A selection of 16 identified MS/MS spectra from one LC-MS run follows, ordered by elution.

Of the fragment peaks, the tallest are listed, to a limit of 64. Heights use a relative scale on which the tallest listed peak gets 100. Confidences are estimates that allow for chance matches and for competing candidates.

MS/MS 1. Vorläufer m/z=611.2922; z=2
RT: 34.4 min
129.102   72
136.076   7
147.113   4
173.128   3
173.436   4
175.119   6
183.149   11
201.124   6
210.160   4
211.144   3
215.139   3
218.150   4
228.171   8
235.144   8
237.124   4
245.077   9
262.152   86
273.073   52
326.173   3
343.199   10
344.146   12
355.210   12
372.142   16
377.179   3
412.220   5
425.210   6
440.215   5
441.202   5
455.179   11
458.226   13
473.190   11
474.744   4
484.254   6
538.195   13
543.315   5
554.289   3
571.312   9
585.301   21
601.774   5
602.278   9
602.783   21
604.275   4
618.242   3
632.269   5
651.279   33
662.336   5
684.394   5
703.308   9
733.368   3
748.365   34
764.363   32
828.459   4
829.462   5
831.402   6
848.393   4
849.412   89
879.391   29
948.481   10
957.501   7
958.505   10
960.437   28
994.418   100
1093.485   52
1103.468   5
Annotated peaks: y1 +R 175.119; y2 +S 262.152; y3 +D 377.179; y4 +C[+58.0055] 538.195; y5 +I 651.279; y6 +I 764.363; y7 +D 879.391; y8 +D 994.418; y9 +V 1093.485; b2 +KV 228.171; b3 +D 343.199; b4 +D 458.226; b5 +I 571.312; b6 +I 684.394; b8 +C[+58.0055]D 960.437; b2-H2O 210.160; b2-NH3 211.144; b3-NH3 326.173; b4-NH3 441.202; b5-NH3 554.289; a5 543.315; parent-NH3^2+ 602.783; internal DDI 344.146
Possible sequences: {"KVDDIIC[+58.0055]DSR": "strong"}
Species: Mus musculus

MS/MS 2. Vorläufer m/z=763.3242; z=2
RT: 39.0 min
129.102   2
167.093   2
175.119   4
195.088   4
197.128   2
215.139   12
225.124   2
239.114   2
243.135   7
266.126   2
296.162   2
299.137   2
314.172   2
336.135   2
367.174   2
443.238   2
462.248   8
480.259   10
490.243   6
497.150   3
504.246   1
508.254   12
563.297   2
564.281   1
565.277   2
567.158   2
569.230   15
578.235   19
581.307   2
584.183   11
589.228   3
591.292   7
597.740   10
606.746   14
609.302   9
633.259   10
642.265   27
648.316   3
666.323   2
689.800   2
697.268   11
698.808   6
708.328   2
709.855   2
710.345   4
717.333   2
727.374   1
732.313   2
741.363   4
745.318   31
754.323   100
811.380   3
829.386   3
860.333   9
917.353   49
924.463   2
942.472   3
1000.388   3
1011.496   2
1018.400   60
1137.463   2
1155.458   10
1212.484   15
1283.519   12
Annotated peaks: y1 +R 175.119; y2 +C[+58.0055] 336.135; y3 +C[+58.0055] 497.150; y4 +S 584.183; y5 +L 697.268; y6 +Y 860.333; y7 +G 917.353; y8 +T 1018.400; y9 +H 1155.458; y9^2+ 578.235; y10 +G 1212.484; y10^2+ 606.746; y11 +A 1283.519; y11^2+ 642.265; y12^2+ +L 698.808; b2 +EL 243.135; b3 +A 314.172; b5 +GH 508.254; b6 +T 609.302; b7 +G 666.323; b8 +Y 829.386; b9 +L 942.472; y4-NH3 567.158; y8-H2O 1000.388; y9-H2O^2+ 569.230; y10-H2O^2+ 597.740; y11-H2O^2+ 633.259; y12-H2O^2+ 689.800; b2-H2O 225.124; b3-H2O 296.162; b5-H2O 490.243; b6-H2O 591.292; b7-H2O 648.316; b8-H2O 811.380; b9-H2O 924.463; b10-H2O 1011.496; a2 215.139; a5 480.259; a6 581.307; parent-H2O^2+ 754.323; internal GH-CO 167.093; internal GH 195.088; internal HT 239.114; internal AGH 266.126; internal AGHT 367.174
Possible sequences: {"ELAGHTGYLSC[+58.0055]C[+58.0055]R": "strong"}
Species: Mus musculus

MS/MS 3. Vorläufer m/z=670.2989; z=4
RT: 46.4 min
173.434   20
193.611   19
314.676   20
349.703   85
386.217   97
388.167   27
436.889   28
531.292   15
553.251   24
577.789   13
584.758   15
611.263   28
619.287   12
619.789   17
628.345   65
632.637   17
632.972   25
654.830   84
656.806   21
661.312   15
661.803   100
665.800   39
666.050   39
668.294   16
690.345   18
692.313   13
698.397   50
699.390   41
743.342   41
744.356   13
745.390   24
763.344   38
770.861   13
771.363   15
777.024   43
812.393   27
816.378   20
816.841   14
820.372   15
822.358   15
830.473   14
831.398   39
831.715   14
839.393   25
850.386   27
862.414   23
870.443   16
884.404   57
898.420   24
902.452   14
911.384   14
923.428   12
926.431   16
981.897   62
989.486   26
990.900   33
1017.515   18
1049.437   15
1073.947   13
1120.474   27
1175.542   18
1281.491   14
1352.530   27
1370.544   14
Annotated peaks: y4 386.217; y4^2+ 193.611; y7 +PSK 698.397; y7^2+ 349.703; y9 +GD 870.443; y10 +F 1017.515; y11^2+ +H 577.789; y13^2+ +PG 654.830; y13^3+ 436.889; y14^2+ +A 690.345; y15^2+ +C[+58.0055] 770.861; y21^3+ 743.342; y22^3+ +T 777.024; y24^3+ +GY 850.386; b12 1370.544; b18^2+ 990.900; b9-H2O 1049.437; b10-H2O 1120.474; b11-H2O 1281.491; b12-H2O 1352.530; b18-H2O^2+ 981.897; b20-H2O^2+ 1073.947; parent-H2O^4+ 665.800; parent-NH3^4+ 666.050; internal PGHFGD 611.263; y7 iso1 699.390; y15^2+ iso1 771.363
Possible sequences: {"EGYTGLRC[+58.0055]EAC[+58.0055]APGHFGDPSKPGGR": "strong"}
Species: Mus musculus

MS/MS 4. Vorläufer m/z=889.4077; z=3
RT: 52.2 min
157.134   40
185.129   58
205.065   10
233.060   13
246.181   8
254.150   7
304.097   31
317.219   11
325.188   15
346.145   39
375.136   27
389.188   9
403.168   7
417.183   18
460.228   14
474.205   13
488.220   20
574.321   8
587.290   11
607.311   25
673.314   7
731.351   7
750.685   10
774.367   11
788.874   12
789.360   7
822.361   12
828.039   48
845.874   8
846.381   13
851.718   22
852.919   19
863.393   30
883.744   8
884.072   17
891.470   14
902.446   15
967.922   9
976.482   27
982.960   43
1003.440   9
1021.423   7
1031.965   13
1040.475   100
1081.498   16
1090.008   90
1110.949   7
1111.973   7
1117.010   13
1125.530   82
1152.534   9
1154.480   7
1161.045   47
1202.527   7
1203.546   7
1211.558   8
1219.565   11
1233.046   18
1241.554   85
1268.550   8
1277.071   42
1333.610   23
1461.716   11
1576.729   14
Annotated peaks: y2 +VK 246.181; y3 +A 317.219; y5 +QE 574.321; y7 +C[+58.0055]Q 863.393; y8 +L 976.482; y10 +QD 1219.565; y12 +KN 1461.716; y12^2+ 731.351; y13 +D 1576.729; y13^2+ 788.874; y14^2+ +K 852.919; y17^2+ +DC[+58.0055]V 1040.475; y18^2+ +V 1090.008; y19^2+ +A 1125.530; y20^2+ +A 1161.045; y20^3+ 774.367; y21^2+ +C[+58.0055] 1241.554; y21^3+ 828.039; y22^2+ +A 1277.071; y22^3+ 851.718; b2 +IA 185.129; b3 +C[+58.0055] 346.145; b4 +A 417.183; b5 +A 488.220; b6 +V 587.290; b12 1333.610; b15^2+ +NQD 845.874; y7-NH3 846.381; y10-NH3 1202.527; y17-NH3^2+ 1031.965; y18-NH3^2+ 1081.498; y19-NH3^2+ 1117.010; y20-NH3^2+ 1152.534; y21-NH3^2+ 1233.046; y22-NH3^2+ 1268.550; a2 157.134; a4 389.188; a5 460.228; parent-NH3^3+ 883.744; internal AC[+58.0055]-CO 205.065; internal AC[+58.0055] 233.060; internal AC[+58.0055]A 304.097; internal AC[+58.0055]AA 375.136; internal LC[+58.0055]Q 403.168; parent-NH3^3+ iso1 884.072; y10-NH3 iso1 1203.546
Possible sequences: {"IAC[+58.0055]AAVDC[+58.0055]VKDKNQDLC[+58.0055]QQEAVK": "strong"}
Species: Mus musculus

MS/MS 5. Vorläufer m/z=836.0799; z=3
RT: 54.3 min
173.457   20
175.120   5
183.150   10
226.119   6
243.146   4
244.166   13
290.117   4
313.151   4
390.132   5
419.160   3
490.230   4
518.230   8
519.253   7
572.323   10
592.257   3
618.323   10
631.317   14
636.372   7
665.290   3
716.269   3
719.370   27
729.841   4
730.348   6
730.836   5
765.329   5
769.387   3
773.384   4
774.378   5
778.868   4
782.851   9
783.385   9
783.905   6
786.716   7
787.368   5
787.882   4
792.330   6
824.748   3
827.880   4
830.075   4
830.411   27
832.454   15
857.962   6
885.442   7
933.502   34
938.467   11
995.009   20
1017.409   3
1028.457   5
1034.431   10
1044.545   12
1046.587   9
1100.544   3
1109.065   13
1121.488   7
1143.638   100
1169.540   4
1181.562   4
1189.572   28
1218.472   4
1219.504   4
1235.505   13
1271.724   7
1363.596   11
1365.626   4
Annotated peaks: y1 +R 175.120; y4 +EQS 519.253; y5 +V 618.323; y6 +T 719.370; y7 +L 832.454; y8 +T 933.502; y9 +I 1046.587; y10 +P 1143.638; y10^2+ 572.323; y11 +K 1271.724; y11^2+ 636.372; y15^2+ 857.962; y16^2+ +C[+58.0055] 938.467; y17^2+ +L 995.009; y18^2+ +V 1044.545; y19^2+ +E 1109.065; y20^2+ +C[+58.0055] 1189.572; b2 +KC[+58.0055] 290.117; b3 +E 419.160; b4 +V 518.230; b5 +L 631.317; b6 +C[+58.0055] 792.330; b8 +NQ 1034.431; b10 +SN 1235.505; b11 +K 1363.596; b12^2+ +P 730.836; b13^2+ +I 787.368; y19-NH3^2+ 1100.544; b8-NH3 1017.409; b10-NH3 1218.472; b15-H2O^2+ 885.442; a4 490.230; parent-H2O^3+ 830.075; parent-NH3^3+ 830.411; internal NK 243.146; internal C[+58.0055]EV 390.132; b13^2+ iso1 787.882
Possible sequences: {"KC[+58.0055]EVLC[+58.0055]NQSNKPITLTVEQSR": "strong"}
Species: Mus musculus

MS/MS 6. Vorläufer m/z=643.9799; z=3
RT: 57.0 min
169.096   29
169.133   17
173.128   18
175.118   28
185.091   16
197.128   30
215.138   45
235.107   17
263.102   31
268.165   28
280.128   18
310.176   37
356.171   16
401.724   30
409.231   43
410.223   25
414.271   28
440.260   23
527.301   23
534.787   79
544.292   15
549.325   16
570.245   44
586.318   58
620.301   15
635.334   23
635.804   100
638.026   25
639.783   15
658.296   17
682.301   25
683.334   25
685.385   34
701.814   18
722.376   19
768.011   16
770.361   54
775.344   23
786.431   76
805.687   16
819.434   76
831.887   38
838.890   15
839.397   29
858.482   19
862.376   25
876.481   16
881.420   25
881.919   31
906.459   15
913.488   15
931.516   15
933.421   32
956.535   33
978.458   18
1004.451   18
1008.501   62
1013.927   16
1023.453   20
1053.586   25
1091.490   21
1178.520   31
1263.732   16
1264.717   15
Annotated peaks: y1 +R 175.118; y3 +PH 409.231; y4 +C[+58.0055] 570.245; y5 +L 683.334; y6 +S 770.361; y7 +Y 933.421; y8 +A 1004.451; y9 +S 1091.490; y10 +S 1178.520; y11^2+ +H 658.296; y12^2+ +S 701.814; y13^2+ +F 775.344; y14^2+ +I 831.887; y15^2+ +V 881.420; y16^3+ +P 620.301; b2 +AP 169.096; b3 +V 268.165; y15^2+ iso1 881.919
Possible sequences: {"APVIFSHSSAYSLC[+58.0055]PHR": "strong"}
Species: Mus musculus

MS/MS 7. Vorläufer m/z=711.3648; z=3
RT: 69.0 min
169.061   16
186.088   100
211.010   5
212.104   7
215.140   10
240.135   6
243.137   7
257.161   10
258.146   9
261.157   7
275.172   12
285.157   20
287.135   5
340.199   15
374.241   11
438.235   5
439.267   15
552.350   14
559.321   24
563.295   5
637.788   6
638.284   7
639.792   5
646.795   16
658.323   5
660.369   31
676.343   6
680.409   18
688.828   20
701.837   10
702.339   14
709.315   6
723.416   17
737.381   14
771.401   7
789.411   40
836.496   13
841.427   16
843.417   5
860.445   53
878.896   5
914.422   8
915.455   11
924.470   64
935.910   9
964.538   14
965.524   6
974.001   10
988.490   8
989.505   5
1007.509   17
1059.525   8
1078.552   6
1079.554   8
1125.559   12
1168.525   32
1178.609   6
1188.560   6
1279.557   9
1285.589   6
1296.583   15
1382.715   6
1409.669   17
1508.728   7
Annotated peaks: y2 +QK 275.172; y3 +V 374.241; y5 +GQ 559.321; y6 +T 660.369; y7 +E 789.411; y8 +A 860.445; y9 +F 1007.509; y10 +C[+58.0055] 1168.525; y11 +Q 1296.583; y12 +I 1409.669; y13 +V 1508.728; y16^2+ +PNK 924.470; y17^2+ +V 974.001; b2 +AN 186.088; b3 +V 285.157; b7 723.416; b8 +I 836.496; b9 +Q 964.538; b10 +C[+58.0055] 1125.559; b10^2+ 563.295; y2-NH3 258.146; y4-NH3^2+ 243.137; y7-H2O 771.401; y8-NH3 843.417; y9-H2O 989.505; y11-NH3 1279.557; y11-H2O^2+ 639.792; y16-H2O^2+ 915.455; b2-NH3 169.061; a3 257.161; internal PN 212.104; internal TGQ 287.135; internal PNK 340.199; internal VPNK 439.267; internal PNKVI 552.350; internal PNKVIQ 680.409
Possible sequences: {"ANVPNKVIQC[+58.0055]FAETGQVQK": "strong"}

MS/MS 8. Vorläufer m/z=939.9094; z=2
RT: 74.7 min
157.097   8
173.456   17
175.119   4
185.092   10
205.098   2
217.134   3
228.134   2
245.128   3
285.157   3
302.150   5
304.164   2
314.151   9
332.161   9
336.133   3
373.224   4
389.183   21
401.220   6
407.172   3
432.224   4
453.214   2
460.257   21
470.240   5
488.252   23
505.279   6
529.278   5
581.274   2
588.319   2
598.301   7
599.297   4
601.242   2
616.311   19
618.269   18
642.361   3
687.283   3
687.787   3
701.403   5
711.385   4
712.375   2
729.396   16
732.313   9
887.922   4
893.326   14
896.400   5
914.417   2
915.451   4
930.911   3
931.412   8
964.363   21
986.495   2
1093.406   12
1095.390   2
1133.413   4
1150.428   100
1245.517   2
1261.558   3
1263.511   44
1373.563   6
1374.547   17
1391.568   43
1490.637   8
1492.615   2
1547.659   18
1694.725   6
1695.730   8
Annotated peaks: y1 +R 175.119; y2 +C[+58.0055] 336.133; y3 +A 407.172; y5 +PN 618.269; y6 +N 732.313; y7 +C[+58.0055] 893.326; y8 +A 964.363; y9 +E 1093.406; y10 +G 1150.428; y11 +I 1263.511; y12 +Q 1391.568; y13 +V 1490.637; y14 +G 1547.659; y15 +F 1694.725; y16^2+ +P 896.400; b2 +SP 185.092; b3 +F 332.161; b4 +G 389.183; b5 +V 488.252; b6 +Q 616.311; b7 +I 729.396; b9 +GE 915.451; b10 +A 986.495; b12 +C[+58.0055]N 1261.558; y5-NH3 601.242; y12-H2O 1373.563; y12-NH3 1374.547; y12-H2O^2+ 687.283; b3-H2O 314.151; b5-H2O 470.240; b6-H2O 598.301; b7-H2O 711.385; b7-NH3 712.375; a2 157.097; a3 304.164; a5 460.257; a6 588.319; a7 701.403; parent-H2O^2+ 930.911; internal FG 205.098; internal PF-CO 217.134; internal VQ 228.134; internal PF 245.128; internal GVQ 285.157; internal PFG 302.150; internal PFGV 401.220; internal FGVQ 432.224; internal PFGVQ 529.278; internal PFGVQI 642.361; b6-H2O iso1 599.297; y12-H2O^2+ iso1 687.787; y15 iso1 1695.730
Possible sequences: {"SPFGVQIGEAC[+58.0055]NPNAC[+58.0055]R": "strong"}
Species: Mus musculus

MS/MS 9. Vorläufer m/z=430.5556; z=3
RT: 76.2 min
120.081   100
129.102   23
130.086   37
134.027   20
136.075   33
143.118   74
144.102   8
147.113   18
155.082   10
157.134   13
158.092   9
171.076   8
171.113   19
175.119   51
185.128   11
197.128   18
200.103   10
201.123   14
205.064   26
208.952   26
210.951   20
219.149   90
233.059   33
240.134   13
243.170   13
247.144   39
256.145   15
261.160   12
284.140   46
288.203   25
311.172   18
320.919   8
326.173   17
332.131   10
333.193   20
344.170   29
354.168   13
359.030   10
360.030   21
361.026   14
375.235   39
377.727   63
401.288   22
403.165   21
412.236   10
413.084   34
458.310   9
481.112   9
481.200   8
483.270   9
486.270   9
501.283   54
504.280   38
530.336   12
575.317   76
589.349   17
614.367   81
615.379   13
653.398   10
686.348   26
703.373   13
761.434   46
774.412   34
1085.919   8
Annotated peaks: y1 +R 175.119; y2 +L 288.203; y3 +S 375.235; y4 +E 504.280; y5 +A 575.317; y6 +Q 703.373; y7 +A 774.412; b2 +GL 171.113; b3 +C[+58.0055] 332.131; b4 +A 403.165; y1-NH3 158.092; y4-H2O 486.270; y6-NH3 686.348; a2 143.118
Possible sequences: {"GLC[+58.0055]AIAQAESLR": "strong"}
Species: Mus musculus

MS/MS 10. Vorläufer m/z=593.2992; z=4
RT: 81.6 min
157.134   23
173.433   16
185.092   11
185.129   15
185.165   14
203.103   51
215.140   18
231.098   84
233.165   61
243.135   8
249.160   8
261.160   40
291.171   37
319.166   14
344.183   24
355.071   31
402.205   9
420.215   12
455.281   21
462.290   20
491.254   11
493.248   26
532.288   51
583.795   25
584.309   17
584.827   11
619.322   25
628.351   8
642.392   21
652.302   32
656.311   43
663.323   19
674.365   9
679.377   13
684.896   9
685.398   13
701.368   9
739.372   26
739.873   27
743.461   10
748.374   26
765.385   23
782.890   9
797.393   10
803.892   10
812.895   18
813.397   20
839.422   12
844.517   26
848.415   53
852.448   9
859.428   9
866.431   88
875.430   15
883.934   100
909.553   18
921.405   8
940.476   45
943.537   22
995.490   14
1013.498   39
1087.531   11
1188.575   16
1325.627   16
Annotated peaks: y4 493.248; y5 +Y 656.311; y9 1087.531; y10 +T 1188.575; y11 +H 1325.627; y11^2+ 663.323; y13^2+ +GI 748.374; y14^2+ +E 812.895; y15^2+ +A 848.415; y16^2+ +A 883.934; y17^2+ +I 940.476; b2 +TE 231.098; b3 +L 344.183; b4 +F 491.254; y13-H2O^2+ 739.372; y14-H2O^2+ 803.892; a2 203.103; internal IA-CO 157.134; internal IA 185.129; internal EL-CO 215.140; internal LF-CO 233.165; internal EL 243.135; internal LF 261.160; y13-H2O^2+ iso1 739.873; y14^2+ iso1 813.397
Possible sequences: {"TELFIAAEGIHTGQFVYC[+58.0055]GKK": "strong"}

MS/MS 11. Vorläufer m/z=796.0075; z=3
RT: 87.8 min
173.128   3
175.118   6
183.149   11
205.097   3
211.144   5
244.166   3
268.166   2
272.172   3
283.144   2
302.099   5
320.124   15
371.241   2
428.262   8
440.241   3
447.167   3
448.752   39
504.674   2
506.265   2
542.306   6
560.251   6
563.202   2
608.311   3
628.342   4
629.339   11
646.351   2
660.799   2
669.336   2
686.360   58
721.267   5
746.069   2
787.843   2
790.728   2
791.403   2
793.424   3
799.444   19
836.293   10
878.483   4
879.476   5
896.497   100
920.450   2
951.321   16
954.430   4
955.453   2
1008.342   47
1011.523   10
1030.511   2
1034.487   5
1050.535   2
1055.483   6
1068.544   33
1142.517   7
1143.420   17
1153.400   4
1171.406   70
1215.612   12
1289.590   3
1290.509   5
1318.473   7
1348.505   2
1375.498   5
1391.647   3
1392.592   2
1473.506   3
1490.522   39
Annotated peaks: y1 +R 175.118; y3 +PV 371.241; y4 +G 428.262; y5 +N 542.306; y6 +S 629.339; y7 +G 686.360; y8 +L 799.444; y9 +P 896.497; y9^2+ 448.752; y10 +D 1011.523; y10^2+ 506.265; y11 +G 1068.544; y12 +F 1215.612; y12^2+ 608.311; b3 +RC[+58.0055]E 447.167; b4 +L 560.251; b5 +C[+58.0055] 721.267; b6 +D 836.293; b7 +D 951.321; b8 +G 1008.342; b8^2+ 504.674; b9 +Y 1171.406; b10 +F 1318.473; b11 +G 1375.498; b12 +D 1490.522; y7-NH3 669.336; y9-H2O 878.483; y9-NH3 879.476; y9-NH3^2+ 440.241; y11-H2O 1050.535; b9-H2O 1153.400; b12-NH3 1473.506; a9 1143.420; internal PL-CO 183.149; internal FG 205.097; internal PL 211.144; internal PLG 268.166; internal FGD 320.124
Possible sequences: {"RC[+58.0055]ELC[+58.0055]DDGYFGDPLGSNGPVR": "strong"}
Species: Mus musculus

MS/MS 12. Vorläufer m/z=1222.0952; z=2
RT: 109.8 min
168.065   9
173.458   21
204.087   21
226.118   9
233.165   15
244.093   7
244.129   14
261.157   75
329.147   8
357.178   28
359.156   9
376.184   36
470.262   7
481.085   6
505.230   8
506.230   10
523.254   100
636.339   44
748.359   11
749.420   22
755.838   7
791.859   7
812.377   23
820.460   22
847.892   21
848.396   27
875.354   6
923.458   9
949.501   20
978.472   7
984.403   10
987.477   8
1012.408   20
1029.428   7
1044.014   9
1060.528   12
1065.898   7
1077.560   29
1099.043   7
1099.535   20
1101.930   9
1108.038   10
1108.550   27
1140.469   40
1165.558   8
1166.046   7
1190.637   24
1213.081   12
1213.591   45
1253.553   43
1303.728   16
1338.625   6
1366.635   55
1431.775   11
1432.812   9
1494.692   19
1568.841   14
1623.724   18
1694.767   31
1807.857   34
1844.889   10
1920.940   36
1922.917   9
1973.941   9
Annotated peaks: y2 +NK 261.157; y3 +D 376.184; y4 +F 523.254; y5 +I 636.339; y6 +L 749.420; y7 +A 820.460; y8 +E 949.501; y9 +Q 1077.560; y10 +I 1190.637; y11 +L 1303.728; y12 +Q 1431.775; y13 +H 1568.841; y15 +C[+58.0055]D 1844.889; y16 +E 1973.941; y16^2+ 987.477; y17^2+ +L 1044.014; y18^2+ +Q 1108.038; y19^2+ +D 1165.558; b3 +IDQ 357.178; b4 +L 470.262; b7 +EC[+58.0055]D 875.354; b8 +H 1012.408; b9 +Q 1140.469; b10 +L 1253.553; b11 +I 1366.635; b12 +Q 1494.692; b13 +E 1623.724; b13^2+ 812.377; b14 +A 1694.767; b14^2+ 847.892; b15 +L 1807.857; b16 +I 1920.940; y2-NH3 244.129; y3-NH3 359.156; y4-NH3 506.230; y9-NH3 1060.528; y16-H2O^2+ 978.472; y18-H2O^2+ 1099.043; y18-NH3^2+ 1099.535; a8 984.403; a11 1338.625; parent-H2O^2+ 1213.081; parent-NH3^2+ 1213.591; internal DQ 244.093; internal QEA 329.147; b14^2+ iso1 848.396; y19^2+ iso1 1166.046
Possible sequences: {"IDQLEC[+58.0055]DHQLIQEALIFDNK": "strong"}
Species: Mus musculus

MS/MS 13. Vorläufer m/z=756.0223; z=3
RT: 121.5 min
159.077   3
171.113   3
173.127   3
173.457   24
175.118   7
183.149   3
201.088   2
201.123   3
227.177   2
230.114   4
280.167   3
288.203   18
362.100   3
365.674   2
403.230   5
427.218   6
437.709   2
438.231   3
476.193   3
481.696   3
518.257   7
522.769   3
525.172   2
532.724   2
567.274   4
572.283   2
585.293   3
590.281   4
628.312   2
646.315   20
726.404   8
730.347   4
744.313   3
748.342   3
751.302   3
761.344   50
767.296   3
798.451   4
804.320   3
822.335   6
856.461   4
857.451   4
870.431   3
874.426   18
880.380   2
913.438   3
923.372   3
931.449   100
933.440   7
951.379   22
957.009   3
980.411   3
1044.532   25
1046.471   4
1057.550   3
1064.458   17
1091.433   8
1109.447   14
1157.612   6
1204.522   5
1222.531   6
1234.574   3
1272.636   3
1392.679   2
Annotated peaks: y1 +R 175.118; y2 +L 288.203; y3 +D 403.230; y4 +D 518.257; y5 +Q 646.315; y6 +D 761.344; y7 +L 874.426; y8 +G 931.449; y9 +L 1044.532; y9^2+ 522.769; y10 +L 1157.612; b2 +SA 159.077; b6 585.293; b9 +YC[+58.0055]A 980.411; b10 +E 1109.447; b11 +L 1222.531; y6-NH3 744.313; y8-H2O 913.438; b5-H2O 438.231; b6-H2O 567.274; b7-H2O 730.347; b10-H2O 1091.433; b11-H2O 1204.522; internal LG 171.113; internal SL-CO 173.127; internal AE 201.088; internal SL 201.123; internal LL 227.177; internal C[+58.0055]AE 362.100; internal PSLE 427.218; internal EYC[+58.0055]A 525.172; internal PSLEY 590.281; internal PSLEYC[+58.0055] 751.302
Possible sequences: {"SAPSLEYC[+58.0055]AELLGLDQDDLR": "strong"}
Species: Mus musculus

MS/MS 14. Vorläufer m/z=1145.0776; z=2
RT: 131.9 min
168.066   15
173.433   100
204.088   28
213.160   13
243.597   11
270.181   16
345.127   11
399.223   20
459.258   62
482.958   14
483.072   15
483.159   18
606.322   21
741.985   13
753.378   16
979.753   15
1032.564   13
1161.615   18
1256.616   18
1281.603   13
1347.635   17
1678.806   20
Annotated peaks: y5 459.258; y6 +F 606.322; y7 +F 753.378; y12 1256.616; y16 1678.806; b2 +VI 213.160; b3 +G 270.181; b12 1281.603; internal IGID 399.223
Possible sequences: {"VIGIDLGTTYC[+58.0055]SVGVFFPGTGK": "strong"}
Species: Mus musculus

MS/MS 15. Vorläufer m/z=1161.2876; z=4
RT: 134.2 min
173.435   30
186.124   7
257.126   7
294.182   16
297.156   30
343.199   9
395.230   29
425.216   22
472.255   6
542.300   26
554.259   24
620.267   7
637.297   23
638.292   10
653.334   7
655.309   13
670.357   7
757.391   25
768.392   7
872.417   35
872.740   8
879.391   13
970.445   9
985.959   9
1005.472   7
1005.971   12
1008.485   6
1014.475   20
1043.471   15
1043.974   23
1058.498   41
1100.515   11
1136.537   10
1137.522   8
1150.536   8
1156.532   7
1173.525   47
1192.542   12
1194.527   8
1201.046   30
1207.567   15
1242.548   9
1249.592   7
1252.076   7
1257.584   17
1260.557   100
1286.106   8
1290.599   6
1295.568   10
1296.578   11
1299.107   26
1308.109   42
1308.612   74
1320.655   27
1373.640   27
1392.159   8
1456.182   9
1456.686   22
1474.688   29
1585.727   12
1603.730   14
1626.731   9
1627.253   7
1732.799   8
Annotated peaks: y2 +FK 294.182; y3 +T 395.230; y4 +F 542.300; y5 +Q 670.357; y6 +S 757.391; y7 +D 872.417; y8 +W 1058.498; y9 +D 1173.525; y10 +S 1260.557; y11 +L 1373.640; y12 +T 1474.688; y13 +E 1603.730; y17^2+ 1014.475; b4 343.199; b8 879.391; b10 +KE 1136.537; b11 +A 1207.567; b12 +L 1320.655; b17^2+ 985.959; b18^2+ +D 1043.471; b21^2+ +LSD 1201.046; b22^2+ +L 1257.584; b23^2+ +T 1308.109; b25^2+ +PA 1392.159; b26^2+ +Q 1456.182; y5-NH3 653.334; y10-H2O 1242.548; y12-H2O 1456.686; y13-H2O 1585.727; y17-H2O^2+ 1005.472; b5-H2O 472.255; b23-H2O^2+ 1299.107; internal QQ 257.126; internal PAQ 297.156; internal PAQQ 425.216; internal PAQQE 554.259; internal PAQQET 655.309; y17-H2O^2+ iso1 1005.971; b18^2+ iso1 1043.974; b10 iso1 1137.522; b23^2+ iso1 1308.612
Possible sequences: {"GLATFC[+58.0055]LDKEALKDEYDDLSDLTPAQQETLSDWDSQFTFK": "strong"}
Species: Mus musculus

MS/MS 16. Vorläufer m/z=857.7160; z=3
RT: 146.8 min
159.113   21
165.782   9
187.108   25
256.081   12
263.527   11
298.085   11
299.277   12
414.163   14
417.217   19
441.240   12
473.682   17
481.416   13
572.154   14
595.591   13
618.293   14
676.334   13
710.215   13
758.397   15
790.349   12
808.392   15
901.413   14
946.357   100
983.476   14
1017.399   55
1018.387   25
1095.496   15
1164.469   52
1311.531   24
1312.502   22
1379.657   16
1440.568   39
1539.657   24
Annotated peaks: y7 946.357; y7^2+ 473.682; y8 +A 1017.399; y9 +F 1164.469; y10 +F 1311.531; y11 +E 1440.568; y12 +V 1539.657; b2 +VS 187.108; b10-H2O 901.413; a2 159.113; y8 iso1 1018.387
Possible sequences: {"VSDTGSAGLMLVEFFAPWC[+58.0055]GHC[+58.0055]K": "strong"}
Species: Mus musculus

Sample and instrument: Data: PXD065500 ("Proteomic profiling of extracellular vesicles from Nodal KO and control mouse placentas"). organism=Mus musculus. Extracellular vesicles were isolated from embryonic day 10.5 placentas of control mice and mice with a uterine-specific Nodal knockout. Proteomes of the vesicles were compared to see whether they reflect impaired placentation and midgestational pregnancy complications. Proteolysis: trypsin. The peptides were measured on Orbitrap Fusion.